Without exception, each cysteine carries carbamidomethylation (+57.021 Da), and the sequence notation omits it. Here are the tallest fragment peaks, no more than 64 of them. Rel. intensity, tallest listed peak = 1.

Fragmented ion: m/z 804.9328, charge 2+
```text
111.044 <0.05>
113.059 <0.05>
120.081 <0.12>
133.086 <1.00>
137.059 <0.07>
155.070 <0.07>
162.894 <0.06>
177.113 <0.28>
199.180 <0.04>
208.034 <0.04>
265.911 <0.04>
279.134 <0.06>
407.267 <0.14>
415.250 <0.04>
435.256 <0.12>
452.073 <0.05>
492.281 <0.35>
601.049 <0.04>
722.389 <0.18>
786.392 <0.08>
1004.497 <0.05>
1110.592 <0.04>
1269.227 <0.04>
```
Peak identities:
mz,ion
120.081,imm. F
407.267,a4
435.256,b4
492.281,b5
722.389,y7-CH4SO
786.392,y7
1004.497,y9
Best match: [Gln->pyro-Glu]-QPLIGLFAPGNM[Oxidation]PVR (high)
Modifications: cyclisation to pyroglutamate on the N-terminus and oxidation on M12
Monoisotopic mass: 1607.8494 Da
Precursor mass error: +1.0 ppm
Cleavages seen: 4 of 14
Measured neutral mass: 1607.851 Da
Residues the ladder does not order: Q1-I4, F7-A8, P9-R15

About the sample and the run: Digested with trypsin. Note that the instrument was Orbitrap Fusion. Where isotope peaks gave a fragment's charge, it was converted to its singly charged m/z.